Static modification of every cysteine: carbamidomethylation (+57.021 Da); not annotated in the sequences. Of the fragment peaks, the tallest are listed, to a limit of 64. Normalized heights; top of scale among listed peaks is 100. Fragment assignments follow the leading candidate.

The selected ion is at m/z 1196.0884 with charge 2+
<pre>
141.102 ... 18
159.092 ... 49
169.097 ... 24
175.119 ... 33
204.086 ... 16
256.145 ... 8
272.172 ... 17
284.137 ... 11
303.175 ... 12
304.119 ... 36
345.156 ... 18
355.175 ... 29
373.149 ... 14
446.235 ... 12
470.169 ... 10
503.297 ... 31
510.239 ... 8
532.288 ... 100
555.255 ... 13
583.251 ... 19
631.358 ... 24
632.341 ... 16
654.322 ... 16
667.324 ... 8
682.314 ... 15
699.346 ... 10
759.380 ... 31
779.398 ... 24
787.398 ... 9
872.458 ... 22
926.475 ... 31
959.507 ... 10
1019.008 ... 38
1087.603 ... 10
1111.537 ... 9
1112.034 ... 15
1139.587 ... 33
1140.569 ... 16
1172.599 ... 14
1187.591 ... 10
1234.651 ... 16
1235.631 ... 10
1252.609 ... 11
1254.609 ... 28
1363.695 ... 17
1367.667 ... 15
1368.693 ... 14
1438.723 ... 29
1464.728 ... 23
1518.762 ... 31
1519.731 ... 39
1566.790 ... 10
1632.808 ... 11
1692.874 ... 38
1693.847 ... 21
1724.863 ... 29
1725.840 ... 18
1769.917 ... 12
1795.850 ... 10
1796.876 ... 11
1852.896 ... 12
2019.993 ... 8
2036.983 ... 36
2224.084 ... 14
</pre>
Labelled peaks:
175.119: y1 +R
303.175: y2 +Q
503.297: y4 +SL
632.341: y5 +E
779.398: y6 +F
926.475: y7 +F
1139.587: y9 +NV
1254.609: y10 +D
1438.723: y12 +AL
1566.790: y13 +Q
1724.863: y15 +GT
1852.896: y17 +GA
2036.983: y19 +PS
1019.008: y19^2
1112.034: y20^2 +W
169.097: b2 +AP
355.175: b3 +W
667.324: b7
1252.609: b13
2019.993: y19-17
141.102: a2
1187.591: parent-17^2
256.145: internal PW-28
284.137: internal PW
159.092: imm W
Best hit: APWPSGAGTQALDNVFFESLQR - 0.99
Mods: none
Precursor mass error: -1.4 ppm
Backbone bonds with an ion: 14 of 21
Precursor neutral mass: 2390.162 Da
Order taken from the database: A1-P2, P4-S5, G6-A7, G8-T9, A11-L12, N14-V15, S19-L20

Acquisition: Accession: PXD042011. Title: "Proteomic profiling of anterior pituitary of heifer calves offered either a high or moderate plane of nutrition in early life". Sample: Bos taurus. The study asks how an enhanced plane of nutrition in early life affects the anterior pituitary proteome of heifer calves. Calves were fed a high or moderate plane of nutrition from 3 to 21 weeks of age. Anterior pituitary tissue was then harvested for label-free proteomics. Protease for the digest: trypsin. Data were collected with HCD fragmentation on Q Exactive HF.